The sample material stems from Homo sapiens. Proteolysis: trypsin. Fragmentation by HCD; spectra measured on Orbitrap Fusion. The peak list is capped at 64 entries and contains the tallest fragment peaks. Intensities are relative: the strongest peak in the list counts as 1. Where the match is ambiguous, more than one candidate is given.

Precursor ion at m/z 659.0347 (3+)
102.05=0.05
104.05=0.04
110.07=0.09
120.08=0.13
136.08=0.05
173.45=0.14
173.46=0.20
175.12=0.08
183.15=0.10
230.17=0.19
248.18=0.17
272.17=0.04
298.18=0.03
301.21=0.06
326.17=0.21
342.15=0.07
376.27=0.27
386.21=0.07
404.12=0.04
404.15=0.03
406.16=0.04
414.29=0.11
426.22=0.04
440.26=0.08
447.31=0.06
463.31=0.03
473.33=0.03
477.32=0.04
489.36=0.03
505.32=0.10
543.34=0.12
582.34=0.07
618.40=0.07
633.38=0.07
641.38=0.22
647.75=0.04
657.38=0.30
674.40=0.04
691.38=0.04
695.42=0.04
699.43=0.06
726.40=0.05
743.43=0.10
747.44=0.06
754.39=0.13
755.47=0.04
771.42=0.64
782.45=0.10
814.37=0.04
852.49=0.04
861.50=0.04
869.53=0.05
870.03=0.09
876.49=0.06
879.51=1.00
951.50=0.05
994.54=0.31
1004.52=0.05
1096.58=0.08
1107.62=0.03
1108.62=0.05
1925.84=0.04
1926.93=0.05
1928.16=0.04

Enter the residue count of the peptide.
15 residues long.

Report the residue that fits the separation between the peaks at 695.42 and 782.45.
Peak-to-peak difference 87.03; matches serine (S), residue mass 87.03.

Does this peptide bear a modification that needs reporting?
Yes. Modification entry: a TMT 6/10/11-plex tag on the N-terminus.

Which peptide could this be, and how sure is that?
[+229.1629]-AIENNPLDPSLFLFR [0.99]

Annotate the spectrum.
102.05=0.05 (E immonium)
104.05=0.04 (none)
110.07=0.09 (none)
120.08=0.13 (F immonium)
136.08=0.05 (none)
173.45=0.14 (none)
173.46=0.20 (none)
175.12=0.08 (y1+)
183.15=0.10 (none)
230.17=0.19 (tag ion)
248.18=0.17 (none)
272.17=0.04 (none)
298.18=0.03 (int. PSL)
301.21=0.06 (b1+)
326.17=0.21 (int. PLD)
342.15=0.07 (none)
376.27=0.27 (none)
386.21=0.07 (none)
404.12=0.04 (none)
404.15=0.03 (none)
406.16=0.04 (none)
414.29=0.11 (b2+)
426.22=0.04 (none)
440.26=0.08 (y7++)
447.31=0.06 (none)
463.31=0.03 (none)
473.33=0.03 (none)
477.32=0.04 (none)
489.36=0.03 (none)
505.32=0.10 (none)
543.34=0.12 (b3+)
582.34=0.07 (y4+)
618.40=0.07 (none)
633.38=0.07 (none)
641.38=0.22 (none)
647.75=0.04 (none)
657.38=0.30 (b4+)
674.40=0.04 (none)
691.38=0.04 (none)
695.42=0.04 (y5+)
699.43=0.06 (none)
726.40=0.05 (none)
743.43=0.10 (a5+)
747.44=0.06 (none)
754.39=0.13 (b5-NH3+)
755.47=0.04 (none)
771.42=0.64 (b5+)
782.45=0.10 (y6+)
814.37=0.04 (none)
852.49=0.04 (none)
861.50=0.04 (y7-H2O+)
869.53=0.05 (none)
870.03=0.09 (none)
876.49=0.06 (none)
879.51=1.00 (y7+)
951.50=0.05 (none)
994.54=0.31 (y8+)
1004.52=0.05 (none)
1096.58=0.08 (b8+)
1107.62=0.03 (y9+)
1108.62=0.05 (none)
1925.84=0.04 (none)
1926.93=0.05 (none)
1928.16=0.04 (none)

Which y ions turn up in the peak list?
y1, y4, y5, y6, y7, y8 and y9.

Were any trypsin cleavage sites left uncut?
Missed cleavages: none.

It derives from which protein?
Tetratricopeptide repeat protein 16 (TTC16, Q8NEE8), residues 277 to 291.

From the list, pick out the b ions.
b1, b2, b3, b4, b5 and b8.